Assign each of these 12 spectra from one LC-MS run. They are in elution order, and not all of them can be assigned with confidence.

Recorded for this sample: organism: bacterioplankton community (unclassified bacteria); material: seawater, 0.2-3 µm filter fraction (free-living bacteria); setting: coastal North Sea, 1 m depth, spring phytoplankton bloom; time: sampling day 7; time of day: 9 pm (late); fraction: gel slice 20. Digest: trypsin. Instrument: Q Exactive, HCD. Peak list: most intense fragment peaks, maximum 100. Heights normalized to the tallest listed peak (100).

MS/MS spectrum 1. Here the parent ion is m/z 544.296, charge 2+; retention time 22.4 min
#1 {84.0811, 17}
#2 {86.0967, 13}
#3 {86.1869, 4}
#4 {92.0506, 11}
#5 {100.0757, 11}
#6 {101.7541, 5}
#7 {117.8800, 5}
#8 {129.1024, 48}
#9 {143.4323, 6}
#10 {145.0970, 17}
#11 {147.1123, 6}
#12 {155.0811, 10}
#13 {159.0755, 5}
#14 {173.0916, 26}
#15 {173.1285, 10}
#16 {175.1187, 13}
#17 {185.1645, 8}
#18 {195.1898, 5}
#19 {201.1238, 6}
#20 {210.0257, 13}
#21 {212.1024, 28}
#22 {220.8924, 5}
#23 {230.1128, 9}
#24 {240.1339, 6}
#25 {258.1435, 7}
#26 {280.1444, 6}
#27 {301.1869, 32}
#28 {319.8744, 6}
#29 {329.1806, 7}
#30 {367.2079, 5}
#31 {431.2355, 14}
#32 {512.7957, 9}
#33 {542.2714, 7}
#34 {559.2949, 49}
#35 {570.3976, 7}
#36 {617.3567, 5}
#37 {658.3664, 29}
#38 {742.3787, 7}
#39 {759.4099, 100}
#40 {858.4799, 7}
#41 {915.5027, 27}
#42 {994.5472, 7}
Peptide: ATGVTVQQQR
Match confidence: 99%
PTMs: none; Molecular formula: C44H78N16O16; Share of listed intensity explained: 67%; Bonds covered: 7 of 9
Explained peaks:
145.0970: a2
155.0811: b2-18
159.0755: int TG
173.0916: b2
173.1285: int VT-28
175.1187: y1
201.1238: int VT
212.1024: b3-18
230.1128: b3
240.1339: int TGV-18
258.1435: int TGV
301.1869: a4
329.1806: b4
431.2355: y3
542.2714: y4-17
559.2949: y4
658.3664: y5
742.3787: y6-17
759.4099: y6
858.4799: y7
915.5027: y8

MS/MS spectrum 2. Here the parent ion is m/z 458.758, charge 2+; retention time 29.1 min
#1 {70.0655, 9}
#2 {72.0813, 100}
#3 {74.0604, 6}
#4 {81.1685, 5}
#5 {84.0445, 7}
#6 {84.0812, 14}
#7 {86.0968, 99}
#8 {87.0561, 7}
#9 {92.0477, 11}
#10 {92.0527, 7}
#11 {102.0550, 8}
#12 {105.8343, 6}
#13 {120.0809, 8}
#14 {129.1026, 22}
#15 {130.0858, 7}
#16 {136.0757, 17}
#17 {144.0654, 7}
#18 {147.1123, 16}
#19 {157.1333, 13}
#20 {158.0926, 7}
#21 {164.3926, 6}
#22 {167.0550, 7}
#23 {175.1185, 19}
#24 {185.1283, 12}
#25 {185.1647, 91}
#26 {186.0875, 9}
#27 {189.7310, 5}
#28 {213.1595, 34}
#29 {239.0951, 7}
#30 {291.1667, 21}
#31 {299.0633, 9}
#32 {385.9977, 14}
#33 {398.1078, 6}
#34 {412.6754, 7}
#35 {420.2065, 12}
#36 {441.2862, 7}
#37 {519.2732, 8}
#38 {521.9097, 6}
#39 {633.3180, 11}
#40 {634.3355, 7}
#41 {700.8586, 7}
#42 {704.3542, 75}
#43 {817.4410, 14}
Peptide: VLANVESGK
Match confidence: 99%
PTMs: none; Molecular formula: C39H69N11O14; Share of listed intensity explained: 76%; Bonds covered: 7 of 8
Explained peaks:
72.0813: imm. V
84.0445: imm. E-18
84.0812: imm. K-17
86.0968: imm. L/I
87.0561: imm. N
102.0550: imm. E
129.1026: y1-18
130.0858: y1-17
147.1123: y1
157.1333: int LA-28
158.0926: int AN-28
185.1283: int LA
185.1647: a2
186.0875: int AN
213.1595: b2
291.1667: y3
420.2065: y4
519.2732: y5
633.3180: y6
704.3542: y7
817.4410: y8

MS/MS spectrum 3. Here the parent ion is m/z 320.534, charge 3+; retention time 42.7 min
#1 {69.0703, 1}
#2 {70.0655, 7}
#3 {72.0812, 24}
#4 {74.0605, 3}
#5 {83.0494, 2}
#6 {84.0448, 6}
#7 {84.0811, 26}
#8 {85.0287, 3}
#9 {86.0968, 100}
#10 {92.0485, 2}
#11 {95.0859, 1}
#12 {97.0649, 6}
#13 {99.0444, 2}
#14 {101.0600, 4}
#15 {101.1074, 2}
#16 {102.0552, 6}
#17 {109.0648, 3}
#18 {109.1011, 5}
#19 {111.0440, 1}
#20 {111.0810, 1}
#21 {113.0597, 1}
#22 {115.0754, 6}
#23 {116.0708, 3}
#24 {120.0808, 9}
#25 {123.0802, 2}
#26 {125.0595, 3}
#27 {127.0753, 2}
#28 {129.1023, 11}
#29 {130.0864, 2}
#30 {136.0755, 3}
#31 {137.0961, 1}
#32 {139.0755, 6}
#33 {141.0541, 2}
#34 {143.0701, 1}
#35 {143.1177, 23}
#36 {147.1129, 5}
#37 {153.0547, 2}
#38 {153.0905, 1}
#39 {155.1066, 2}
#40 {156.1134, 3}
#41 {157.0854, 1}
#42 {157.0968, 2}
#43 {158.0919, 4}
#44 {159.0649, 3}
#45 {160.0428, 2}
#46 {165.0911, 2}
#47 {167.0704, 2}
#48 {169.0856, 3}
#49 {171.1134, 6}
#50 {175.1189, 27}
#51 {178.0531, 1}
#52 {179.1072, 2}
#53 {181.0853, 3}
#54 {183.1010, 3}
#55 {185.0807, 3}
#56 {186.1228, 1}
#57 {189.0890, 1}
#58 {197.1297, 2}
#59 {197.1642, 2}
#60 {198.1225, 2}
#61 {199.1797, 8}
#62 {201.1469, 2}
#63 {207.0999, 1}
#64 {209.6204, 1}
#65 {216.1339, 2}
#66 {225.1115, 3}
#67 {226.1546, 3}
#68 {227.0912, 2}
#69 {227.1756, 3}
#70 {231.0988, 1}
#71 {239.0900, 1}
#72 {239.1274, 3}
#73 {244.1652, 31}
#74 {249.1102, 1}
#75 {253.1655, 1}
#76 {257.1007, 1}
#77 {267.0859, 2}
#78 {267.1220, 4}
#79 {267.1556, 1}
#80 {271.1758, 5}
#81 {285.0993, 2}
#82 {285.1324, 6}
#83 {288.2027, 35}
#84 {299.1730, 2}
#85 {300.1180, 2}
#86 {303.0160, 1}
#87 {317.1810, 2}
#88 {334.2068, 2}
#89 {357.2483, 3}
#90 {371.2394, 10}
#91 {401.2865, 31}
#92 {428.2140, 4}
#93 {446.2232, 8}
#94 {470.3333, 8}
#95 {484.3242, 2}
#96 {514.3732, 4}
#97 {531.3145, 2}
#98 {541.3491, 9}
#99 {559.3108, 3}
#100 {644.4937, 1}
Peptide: no confident match

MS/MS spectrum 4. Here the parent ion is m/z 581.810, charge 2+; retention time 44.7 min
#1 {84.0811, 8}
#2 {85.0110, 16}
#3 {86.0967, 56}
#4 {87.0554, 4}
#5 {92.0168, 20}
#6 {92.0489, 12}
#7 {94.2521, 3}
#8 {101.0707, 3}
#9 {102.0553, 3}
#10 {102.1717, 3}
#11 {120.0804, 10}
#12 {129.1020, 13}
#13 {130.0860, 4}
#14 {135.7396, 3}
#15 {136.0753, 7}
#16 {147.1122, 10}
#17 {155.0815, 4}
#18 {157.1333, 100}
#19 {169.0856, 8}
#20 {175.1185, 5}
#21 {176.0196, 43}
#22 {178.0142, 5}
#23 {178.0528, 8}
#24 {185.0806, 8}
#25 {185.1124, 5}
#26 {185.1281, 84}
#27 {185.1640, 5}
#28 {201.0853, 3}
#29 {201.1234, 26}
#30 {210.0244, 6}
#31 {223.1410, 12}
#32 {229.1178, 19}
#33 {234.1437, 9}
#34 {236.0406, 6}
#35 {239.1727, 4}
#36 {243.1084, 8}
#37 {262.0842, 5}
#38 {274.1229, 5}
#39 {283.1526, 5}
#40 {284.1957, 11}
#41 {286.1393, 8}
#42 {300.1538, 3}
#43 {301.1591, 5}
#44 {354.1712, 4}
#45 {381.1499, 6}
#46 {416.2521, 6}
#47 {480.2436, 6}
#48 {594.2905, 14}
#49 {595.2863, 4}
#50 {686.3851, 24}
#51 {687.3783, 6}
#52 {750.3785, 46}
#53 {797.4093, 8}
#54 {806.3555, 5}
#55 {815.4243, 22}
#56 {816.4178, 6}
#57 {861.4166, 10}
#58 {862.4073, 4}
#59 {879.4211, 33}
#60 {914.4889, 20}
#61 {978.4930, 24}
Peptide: AIVEGVNM[Oxidation]VSK
Match confidence: 99%
PTMs: oxidation on M8; Molecular formula: C49H87N13O17S; Share of listed intensity explained: 68%; Bonds covered: 7 of 10
Explained peaks:
84.0811: imm. K-17
86.0967: imm. L/I
87.0554: imm. N
102.0553: imm. E
129.1020: y1-18
130.0860: y1-17
147.1122: y1
157.1333: a2
185.1281: b2
201.1234: int VE-28
229.1178: int VE
234.1437: y2
262.0842: int NM[Oxidation]
284.1957: b3
286.1393: int VEG
416.2521: y4-64
480.2436: y4
594.2905: y5
686.3851: y7-64
750.3785: y7
815.4243: y8-64
861.4166: y8-18
879.4211: y8
914.4889: y9-64
978.4930: y9

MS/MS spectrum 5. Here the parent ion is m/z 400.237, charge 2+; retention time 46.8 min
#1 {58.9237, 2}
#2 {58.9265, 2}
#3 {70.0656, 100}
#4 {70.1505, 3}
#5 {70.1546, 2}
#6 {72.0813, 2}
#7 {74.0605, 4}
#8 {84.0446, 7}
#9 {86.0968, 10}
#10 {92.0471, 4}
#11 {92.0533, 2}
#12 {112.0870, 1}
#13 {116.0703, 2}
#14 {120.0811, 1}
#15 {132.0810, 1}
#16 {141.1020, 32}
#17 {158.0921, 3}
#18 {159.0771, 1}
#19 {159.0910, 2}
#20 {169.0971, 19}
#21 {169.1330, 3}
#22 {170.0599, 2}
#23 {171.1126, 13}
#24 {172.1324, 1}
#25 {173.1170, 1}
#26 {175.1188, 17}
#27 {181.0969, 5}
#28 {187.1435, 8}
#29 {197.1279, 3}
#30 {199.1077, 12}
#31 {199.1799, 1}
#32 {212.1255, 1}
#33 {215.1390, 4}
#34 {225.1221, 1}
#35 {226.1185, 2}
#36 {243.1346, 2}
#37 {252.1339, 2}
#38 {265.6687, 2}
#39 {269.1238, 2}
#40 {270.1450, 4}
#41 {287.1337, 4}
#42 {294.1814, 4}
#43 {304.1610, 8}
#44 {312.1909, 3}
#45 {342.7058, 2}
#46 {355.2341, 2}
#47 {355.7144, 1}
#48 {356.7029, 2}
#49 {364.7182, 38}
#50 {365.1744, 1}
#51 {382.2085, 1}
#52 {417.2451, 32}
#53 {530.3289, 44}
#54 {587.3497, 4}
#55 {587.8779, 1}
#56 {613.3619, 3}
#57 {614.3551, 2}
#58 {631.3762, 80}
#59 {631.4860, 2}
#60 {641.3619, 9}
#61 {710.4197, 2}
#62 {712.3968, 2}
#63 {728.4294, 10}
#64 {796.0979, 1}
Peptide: APTLLER
Match confidence: 95%
PTMs: none; Molecular formula: C35H62N10O11; Share of listed intensity explained: 88%; Bonds covered: 6 of 6
Explained peaks:
70.0656: imm. P
74.0605: imm. T
84.0446: imm. E-18
86.0968: imm. L/I
112.0870: imm. R-17
141.1020: a2
158.0921: y1-17
169.0971: b2
171.1126: int PT-28
175.1188: y1
181.0969: int PT-18
187.1435: int TL-28
197.1279: int TL-18
199.1077: int PT
215.1390: int TL
225.1221: int LE-18
243.1346: int LE
252.1339: b3-18
265.6687: y4^2+
270.1450: b3
287.1337: y2-17
294.1814: int PTL-18
304.1610: y2
312.1909: int PTL
355.7144: y6-18^2+
364.7182: y6^2+
417.2451: y3
530.3289: y4
613.3619: y5-18
614.3551: y5-17
631.3762: y5
710.4197: y6-18
728.4294: y6

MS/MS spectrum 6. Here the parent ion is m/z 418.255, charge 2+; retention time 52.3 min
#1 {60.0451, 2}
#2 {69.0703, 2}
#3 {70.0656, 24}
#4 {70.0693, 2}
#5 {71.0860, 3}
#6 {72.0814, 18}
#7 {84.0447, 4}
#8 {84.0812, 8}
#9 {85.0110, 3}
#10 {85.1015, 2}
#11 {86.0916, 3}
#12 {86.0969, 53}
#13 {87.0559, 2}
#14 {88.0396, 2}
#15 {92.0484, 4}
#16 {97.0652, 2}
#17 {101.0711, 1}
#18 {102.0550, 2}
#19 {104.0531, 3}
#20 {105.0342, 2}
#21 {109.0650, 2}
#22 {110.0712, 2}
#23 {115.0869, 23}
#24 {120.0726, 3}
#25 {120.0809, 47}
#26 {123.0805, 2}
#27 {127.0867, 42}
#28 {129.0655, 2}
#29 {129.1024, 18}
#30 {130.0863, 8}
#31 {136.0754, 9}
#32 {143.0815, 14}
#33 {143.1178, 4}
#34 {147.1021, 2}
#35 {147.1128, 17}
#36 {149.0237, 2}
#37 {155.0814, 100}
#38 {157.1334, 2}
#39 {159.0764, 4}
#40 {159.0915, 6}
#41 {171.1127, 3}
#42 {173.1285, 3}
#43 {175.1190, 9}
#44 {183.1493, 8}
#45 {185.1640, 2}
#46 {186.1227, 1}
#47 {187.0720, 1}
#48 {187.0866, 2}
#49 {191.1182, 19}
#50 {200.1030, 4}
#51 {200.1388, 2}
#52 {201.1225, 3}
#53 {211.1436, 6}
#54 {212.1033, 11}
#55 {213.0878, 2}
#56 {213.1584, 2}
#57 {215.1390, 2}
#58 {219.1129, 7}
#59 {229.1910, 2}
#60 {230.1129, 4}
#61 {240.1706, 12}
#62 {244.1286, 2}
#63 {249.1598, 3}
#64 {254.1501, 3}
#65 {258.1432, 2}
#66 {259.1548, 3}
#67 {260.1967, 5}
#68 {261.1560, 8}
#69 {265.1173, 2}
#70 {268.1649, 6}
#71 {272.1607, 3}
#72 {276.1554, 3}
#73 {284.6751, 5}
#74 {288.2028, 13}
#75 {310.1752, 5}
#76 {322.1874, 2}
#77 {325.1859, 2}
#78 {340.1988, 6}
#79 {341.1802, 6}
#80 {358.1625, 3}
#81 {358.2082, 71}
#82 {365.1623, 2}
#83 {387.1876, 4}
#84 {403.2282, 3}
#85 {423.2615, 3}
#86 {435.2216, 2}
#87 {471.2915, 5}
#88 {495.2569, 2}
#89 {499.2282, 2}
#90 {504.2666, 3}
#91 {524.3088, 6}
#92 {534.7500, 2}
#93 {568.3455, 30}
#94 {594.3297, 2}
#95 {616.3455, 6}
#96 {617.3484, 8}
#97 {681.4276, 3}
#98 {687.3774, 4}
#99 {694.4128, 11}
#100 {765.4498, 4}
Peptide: GPIPLPNK
Match confidence: 90%
PTMs: none; Molecular formula: C39H66N10O10; Share of listed intensity explained: 56%; Bonds covered: 6 of 7
Explained peaks:
70.0656: imm. P
84.0812: imm. K-17
86.0969: imm. L/I
87.0559: imm. N
127.0867: a2
129.1024: y1-18
130.0863: y1-17
147.1128: y1
155.0814: b2
183.1493: int PI-28
211.1436: int PI
212.1033: int PN
240.1706: a3
244.1286: y2-17
261.1560: y2
268.1649: b3
284.6751: y5^2+
325.1859: int LPN
340.1988: y3-18
341.1802: y3-17
358.2082: y3
471.2915: y4
568.3455: y5
681.4276: y6

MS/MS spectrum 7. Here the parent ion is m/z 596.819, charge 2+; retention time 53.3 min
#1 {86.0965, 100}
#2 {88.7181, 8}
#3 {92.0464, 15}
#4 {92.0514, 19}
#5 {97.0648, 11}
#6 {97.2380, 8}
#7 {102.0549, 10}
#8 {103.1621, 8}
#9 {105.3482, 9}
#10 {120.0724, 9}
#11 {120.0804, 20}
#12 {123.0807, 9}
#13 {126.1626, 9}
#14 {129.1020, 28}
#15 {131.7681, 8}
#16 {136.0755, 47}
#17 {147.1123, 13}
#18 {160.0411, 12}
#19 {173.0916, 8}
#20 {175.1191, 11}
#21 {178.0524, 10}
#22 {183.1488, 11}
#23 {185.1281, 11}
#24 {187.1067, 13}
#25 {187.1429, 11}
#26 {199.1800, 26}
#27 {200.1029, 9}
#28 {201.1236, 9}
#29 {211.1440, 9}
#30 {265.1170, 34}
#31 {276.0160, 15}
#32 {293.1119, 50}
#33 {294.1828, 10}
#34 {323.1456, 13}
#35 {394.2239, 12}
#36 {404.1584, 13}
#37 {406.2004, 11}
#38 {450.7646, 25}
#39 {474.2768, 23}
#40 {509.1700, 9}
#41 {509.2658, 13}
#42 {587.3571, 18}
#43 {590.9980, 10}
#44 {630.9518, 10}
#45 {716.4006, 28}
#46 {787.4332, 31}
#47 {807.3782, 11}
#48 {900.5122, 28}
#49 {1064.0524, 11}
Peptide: YELAELKNGR
Match confidence: 99%
PTMs: none; Molecular formula: C52H85N15O17; Share of listed intensity explained: 53%; Bonds covered: 6 of 9
Explained peaks:
86.0965: imm. L/I
102.0549: imm. E
136.0755: imm. Y
175.1191: y1
185.1281: int LA
265.1170: a2
293.1119: b2
294.1828: y5^2+
394.2239: y7^2+
406.2004: b3
450.7646: y8^2+
474.2768: y4
587.3571: y5
716.4006: y6
787.4332: y7
900.5122: y8

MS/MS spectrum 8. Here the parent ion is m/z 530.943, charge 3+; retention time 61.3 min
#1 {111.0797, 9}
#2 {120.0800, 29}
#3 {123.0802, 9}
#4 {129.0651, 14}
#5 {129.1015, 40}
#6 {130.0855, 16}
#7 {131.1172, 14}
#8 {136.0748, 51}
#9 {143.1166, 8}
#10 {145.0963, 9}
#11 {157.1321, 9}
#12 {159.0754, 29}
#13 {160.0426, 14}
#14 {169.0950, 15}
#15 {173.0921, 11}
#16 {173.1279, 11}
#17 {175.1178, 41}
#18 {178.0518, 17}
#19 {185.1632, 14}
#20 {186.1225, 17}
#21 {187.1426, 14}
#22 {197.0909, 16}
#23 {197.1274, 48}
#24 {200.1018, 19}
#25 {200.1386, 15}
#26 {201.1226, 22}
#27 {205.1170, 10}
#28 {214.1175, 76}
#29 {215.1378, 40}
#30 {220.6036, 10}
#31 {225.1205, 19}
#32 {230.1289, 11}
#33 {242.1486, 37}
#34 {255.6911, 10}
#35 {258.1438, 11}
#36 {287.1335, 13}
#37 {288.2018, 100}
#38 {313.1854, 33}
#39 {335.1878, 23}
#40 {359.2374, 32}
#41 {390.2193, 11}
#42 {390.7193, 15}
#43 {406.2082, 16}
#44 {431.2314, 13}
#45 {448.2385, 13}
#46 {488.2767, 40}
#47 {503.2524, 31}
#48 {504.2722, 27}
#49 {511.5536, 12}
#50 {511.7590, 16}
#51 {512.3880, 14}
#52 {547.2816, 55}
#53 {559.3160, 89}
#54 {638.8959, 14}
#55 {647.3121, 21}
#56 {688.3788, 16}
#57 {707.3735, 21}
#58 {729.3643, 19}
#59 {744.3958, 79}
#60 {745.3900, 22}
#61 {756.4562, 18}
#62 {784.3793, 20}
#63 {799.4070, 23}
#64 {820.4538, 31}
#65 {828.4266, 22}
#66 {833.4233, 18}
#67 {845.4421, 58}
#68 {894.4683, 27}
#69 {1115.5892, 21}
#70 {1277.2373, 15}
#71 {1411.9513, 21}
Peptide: VNVYGGGVTGQAEAIR
Match confidence: 99%
PTMs: none; Molecular formula: C68H111N21O23; Share of listed intensity explained: 45%; Bonds covered: 10 of 15
Explained peaks:
136.0748: imm. Y
159.0754: int TG
173.1279: int VT-28
175.1178: y1
186.1225: a2
197.0909: b2-17
200.1018: int QA
201.1226: int VT
214.1175: b2
258.1438: int GVT
287.1335: int TGQ
288.2018: y2
313.1854: b3
335.1878: y6-18^2+
359.2374: y3
488.2767: y4
559.3160: y5
647.3121: b7
744.3958: y7
845.4421: y8

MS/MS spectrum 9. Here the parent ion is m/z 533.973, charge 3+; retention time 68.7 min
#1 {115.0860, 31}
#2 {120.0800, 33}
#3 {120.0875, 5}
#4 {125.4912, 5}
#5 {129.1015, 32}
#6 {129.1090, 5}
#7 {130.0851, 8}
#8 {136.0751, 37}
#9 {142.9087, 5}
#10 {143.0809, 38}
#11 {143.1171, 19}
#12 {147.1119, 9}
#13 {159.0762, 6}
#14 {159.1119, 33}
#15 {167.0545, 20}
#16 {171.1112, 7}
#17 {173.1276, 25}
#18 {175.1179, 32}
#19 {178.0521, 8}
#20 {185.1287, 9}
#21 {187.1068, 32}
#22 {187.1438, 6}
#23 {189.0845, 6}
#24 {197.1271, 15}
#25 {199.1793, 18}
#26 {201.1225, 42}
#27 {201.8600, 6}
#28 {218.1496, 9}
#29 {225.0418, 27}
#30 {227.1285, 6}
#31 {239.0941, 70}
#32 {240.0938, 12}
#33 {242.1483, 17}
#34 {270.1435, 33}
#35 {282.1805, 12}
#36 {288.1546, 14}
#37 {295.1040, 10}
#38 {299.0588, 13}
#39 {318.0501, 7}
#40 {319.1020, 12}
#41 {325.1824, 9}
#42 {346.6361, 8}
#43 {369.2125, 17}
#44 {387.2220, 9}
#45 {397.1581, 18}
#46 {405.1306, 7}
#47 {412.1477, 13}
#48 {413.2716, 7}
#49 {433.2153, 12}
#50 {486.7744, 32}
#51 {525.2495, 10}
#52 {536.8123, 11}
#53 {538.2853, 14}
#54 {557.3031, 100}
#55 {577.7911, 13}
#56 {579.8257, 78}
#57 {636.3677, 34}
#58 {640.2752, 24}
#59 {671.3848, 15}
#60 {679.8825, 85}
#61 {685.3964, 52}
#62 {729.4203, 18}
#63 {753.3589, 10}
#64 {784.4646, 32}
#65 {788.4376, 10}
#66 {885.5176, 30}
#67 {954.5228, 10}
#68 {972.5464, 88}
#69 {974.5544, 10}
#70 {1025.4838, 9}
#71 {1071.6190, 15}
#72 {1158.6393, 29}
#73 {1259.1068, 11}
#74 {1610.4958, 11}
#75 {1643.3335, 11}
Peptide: AAVSLSVSTVKPLGDR
Match confidence: 99%
PTMs: none; Molecular formula: C69H122N20O23; Share of listed intensity explained: 59%; Bonds covered: 11 of 15
Explained peaks:
115.0860: a2
143.0809: b2
143.1171: int AV-28
159.1119: int VS-28
171.1112: int AV
173.1276: int SL-28
175.1179: y1
187.1068: int VS
189.0845: int ST
201.1225: int SL
242.1483: b3
270.1435: int SLS-18
288.1546: int SLS
387.2220: int VSLS
486.7744: y9^2+
557.3031: y5
579.8257: y11^2+
636.3677: y12^2+
679.8825: y13^2+
685.3964: y6
729.4203: y14^2+
784.4646: y7
885.5176: y8
954.5228: y9-18
972.5464: y9
1071.6190: y10
1158.6393: y11

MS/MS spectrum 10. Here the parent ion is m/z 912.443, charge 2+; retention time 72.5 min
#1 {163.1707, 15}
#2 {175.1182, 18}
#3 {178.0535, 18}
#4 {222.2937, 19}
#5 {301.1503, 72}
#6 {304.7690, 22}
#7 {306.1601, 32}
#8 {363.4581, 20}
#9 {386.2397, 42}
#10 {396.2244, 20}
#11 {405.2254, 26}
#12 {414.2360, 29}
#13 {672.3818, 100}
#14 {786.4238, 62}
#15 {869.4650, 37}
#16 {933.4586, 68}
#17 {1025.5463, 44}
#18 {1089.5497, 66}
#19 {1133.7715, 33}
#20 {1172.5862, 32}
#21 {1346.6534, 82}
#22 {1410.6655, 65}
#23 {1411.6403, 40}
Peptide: SGVGISSM[Oxidation]GVM[Oxidation]NPGLVMR
Match confidence: 99%
PTMs: oxidation on M8 and oxidation on M11; Molecular formula: C74H130N22O25S3; Share of listed intensity explained: 83%; Bonds covered: 9 of 17
Explained peaks:
175.1182: y1
301.1503: b4
306.1601: y2
386.2397: a5
396.2244: b5-18
405.2254: y3
414.2360: b5
672.3818: y6
786.4238: y7
869.4650: y8-64
933.4586: y8
1025.5463: y10-64
1089.5497: y10
1172.5862: y11-64
1346.6534: y13-64
1410.6655: y13

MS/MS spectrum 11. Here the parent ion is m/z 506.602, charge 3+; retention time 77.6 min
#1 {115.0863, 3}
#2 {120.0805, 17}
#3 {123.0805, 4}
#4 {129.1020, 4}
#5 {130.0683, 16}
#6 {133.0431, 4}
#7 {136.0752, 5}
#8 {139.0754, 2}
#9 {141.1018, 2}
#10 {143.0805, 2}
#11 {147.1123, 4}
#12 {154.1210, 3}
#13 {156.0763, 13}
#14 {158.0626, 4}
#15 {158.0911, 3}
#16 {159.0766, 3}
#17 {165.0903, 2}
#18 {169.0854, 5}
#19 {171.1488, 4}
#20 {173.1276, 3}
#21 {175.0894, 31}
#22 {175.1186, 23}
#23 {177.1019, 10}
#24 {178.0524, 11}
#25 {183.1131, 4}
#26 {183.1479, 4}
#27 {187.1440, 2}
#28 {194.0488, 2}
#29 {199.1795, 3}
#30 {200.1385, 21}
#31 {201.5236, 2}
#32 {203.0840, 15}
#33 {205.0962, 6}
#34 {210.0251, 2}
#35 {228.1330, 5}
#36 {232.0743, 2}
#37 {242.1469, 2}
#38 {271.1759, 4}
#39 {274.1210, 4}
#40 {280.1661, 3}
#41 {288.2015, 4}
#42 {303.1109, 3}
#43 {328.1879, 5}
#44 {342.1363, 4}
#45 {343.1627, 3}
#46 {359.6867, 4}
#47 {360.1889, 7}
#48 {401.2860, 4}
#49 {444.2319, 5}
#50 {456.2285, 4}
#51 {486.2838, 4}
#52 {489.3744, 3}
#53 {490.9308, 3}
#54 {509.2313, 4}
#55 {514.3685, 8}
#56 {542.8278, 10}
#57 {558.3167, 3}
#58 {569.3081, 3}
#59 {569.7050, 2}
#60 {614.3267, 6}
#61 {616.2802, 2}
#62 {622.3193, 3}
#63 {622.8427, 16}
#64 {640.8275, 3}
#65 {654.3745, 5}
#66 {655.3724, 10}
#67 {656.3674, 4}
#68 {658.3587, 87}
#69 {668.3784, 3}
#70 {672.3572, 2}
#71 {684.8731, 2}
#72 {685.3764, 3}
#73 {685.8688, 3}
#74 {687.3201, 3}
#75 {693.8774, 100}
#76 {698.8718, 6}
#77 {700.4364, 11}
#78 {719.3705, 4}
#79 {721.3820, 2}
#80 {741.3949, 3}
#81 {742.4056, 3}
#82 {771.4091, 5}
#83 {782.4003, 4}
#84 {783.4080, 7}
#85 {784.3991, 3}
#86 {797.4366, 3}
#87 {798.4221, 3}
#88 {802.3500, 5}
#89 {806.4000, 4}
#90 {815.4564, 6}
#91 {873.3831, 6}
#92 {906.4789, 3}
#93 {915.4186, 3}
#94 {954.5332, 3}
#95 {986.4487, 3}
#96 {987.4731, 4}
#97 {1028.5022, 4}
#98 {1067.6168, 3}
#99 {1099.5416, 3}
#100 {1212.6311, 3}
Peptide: MAAC[Carbamidomethyl]LRDGEIILR
Match confidence: 99%
PTMs: carbamidomethylation on C4; Molecular formula: C63H112N20O19S2; Share of listed intensity explained: 52%; Bonds covered: 11 of 12
Explained peaks:
115.0863: int AA-28
133.0431: imm. C(cam)
143.0805: int AA
158.0911: y1-17
175.0894: a2
175.1186: y1
203.0840: b2
232.0743: int AC[Carbamidomethyl]
271.1759: y2-17
274.1210: b3
288.2015: y2
303.1109: int AAC[Carbamidomethyl]
343.1627: b6-18^2+
401.2860: y3
486.2838: y8^2+
514.3685: y4
542.8278: y9^2+
614.3267: y10-17^2+
622.8427: y10^2+
658.3587: y11^2+
684.8731: y12-18^2+
685.3764: y12-18^2+ isotope
693.8774: y12^2+
700.4364: y6
815.4564: y7
954.5332: y8-17
1067.6168: y9-17

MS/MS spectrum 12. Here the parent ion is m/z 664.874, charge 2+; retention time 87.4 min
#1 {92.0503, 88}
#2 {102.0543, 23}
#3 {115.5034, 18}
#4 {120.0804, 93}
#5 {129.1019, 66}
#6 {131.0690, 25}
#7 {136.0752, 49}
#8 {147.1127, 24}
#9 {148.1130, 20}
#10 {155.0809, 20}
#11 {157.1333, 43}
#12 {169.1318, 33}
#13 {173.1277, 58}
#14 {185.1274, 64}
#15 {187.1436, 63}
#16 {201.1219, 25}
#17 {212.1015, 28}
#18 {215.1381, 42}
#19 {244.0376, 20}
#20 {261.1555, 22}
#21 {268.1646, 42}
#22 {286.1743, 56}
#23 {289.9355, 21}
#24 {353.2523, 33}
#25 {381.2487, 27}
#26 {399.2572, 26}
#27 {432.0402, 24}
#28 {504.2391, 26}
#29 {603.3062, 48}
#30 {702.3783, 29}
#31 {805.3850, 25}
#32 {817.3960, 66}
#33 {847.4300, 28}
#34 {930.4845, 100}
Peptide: LATIVDIVDQNK
Match confidence: 98%
PTMs: none; Molecular formula: C58H101N15O20; Share of listed intensity explained: 39%; Bonds covered: 7 of 11
Explained peaks:
129.1019: y1-18
147.1127: y1
157.1333: a2
185.1274: b2
261.1555: y2
268.1646: b3-18
286.1743: b3
381.2487: b4-18
399.2572: b4
504.2391: y4
603.3062: y5
930.4845: y8